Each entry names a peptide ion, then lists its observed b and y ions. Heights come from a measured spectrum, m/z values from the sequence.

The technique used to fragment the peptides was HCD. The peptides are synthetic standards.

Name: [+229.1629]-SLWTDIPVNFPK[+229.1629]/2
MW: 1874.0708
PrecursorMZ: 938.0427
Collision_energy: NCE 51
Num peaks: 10
317.202 100 b1
376.276 20 y1
430.286 47 b2
473.328 38 y2
616.366 17 b3
620.397 3 y3
717.413 7 b4
734.440 2 y4
832.440 46 b5
945.524 2 b6

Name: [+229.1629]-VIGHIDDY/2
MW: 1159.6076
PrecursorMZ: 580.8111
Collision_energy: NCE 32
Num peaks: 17
182.081 12 y1
297.108 9 y2
318.705 90 b4^2+
329.239 12 b1
375.247 10 b5^2+
412.135 3 y3
432.761 64 b6^2+
442.323 13 b2
490.274 75 b7^2+
499.344 80 b3
525.219 2 y4
636.403 100 b4
662.278 2 y5
749.487 6 b5
832.384 2 y7
864.514 2 b6
979.541 3 b7

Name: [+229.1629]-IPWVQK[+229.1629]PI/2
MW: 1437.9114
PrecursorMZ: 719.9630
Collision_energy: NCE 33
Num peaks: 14
229.155 4 y2
343.254 100 b1
440.307 1 b2
548.839 15 y7^2+
586.413 9 y3
605.889 26 b6^2+
626.386 3 b3
714.471 12 y4
725.455 4 b4
813.540 9 y5
853.513 4 b5
999.619 4 y6
1096.672 77 y7
1210.771 2 b6

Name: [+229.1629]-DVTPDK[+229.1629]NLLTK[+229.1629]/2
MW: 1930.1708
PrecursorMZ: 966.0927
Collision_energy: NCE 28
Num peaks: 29
345.197 57 b1
376.276 44 y1
444.266 43 b2
477.323 44 y2
545.313 65 b3
557.829 2 b6^2+
587.900 100 y6^2+
590.407 25 y3
614.851 10 b7^2+
645.413 2 y7^2+
671.393 19 b8^2+
693.940 69 y8^2+
703.492 13 y4
727.935 23 b9^2+
744.464 27 y9^2+
757.393 57 b5
778.458 12 b10^2+
793.998 86 y10^2+
817.534 18 y5
1114.651 10 b6
1174.792 58 y6
1228.694 22 b7
1289.819 5 y7
1341.778 20 b8
1386.872 69 y8
1454.862 21 b9
1487.920 18 y9
1555.910 10 b10
1586.988 11 y10

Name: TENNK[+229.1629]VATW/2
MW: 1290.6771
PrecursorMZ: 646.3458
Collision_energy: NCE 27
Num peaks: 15
205.097 50 y1
231.098 26 b2
306.145 87 y2
377.182 13 y3
408.724 34 b5^2+
458.258 18 b6^2+
493.777 21 b7^2+
544.301 27 b8^2+
816.441 48 b5
833.508 7 y5
915.510 76 b6
947.551 14 y6
986.547 100 b7
1061.594 37 y7
1087.594 18 b8

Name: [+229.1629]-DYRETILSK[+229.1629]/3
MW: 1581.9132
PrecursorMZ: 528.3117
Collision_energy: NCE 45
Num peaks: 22
332.684 22 b3^2+
345.197 100 b1
376.276 42 y1
397.206 7 b4^2+
447.730 16 b5^2+
463.308 94 y2
504.272 9 b6^2+
508.260 31 b2
538.337 1 y7^2+
560.814 5 b7^2+
576.392 64 y3
604.330 8 b8^2+
619.869 31 y8^2+
664.362 5 b3
689.476 14 y4
790.524 10 y5
793.404 2 b4
894.452 6 b5
919.566 7 y6
1007.536 6 b6
1120.620 2 b7
1207.652 2 b8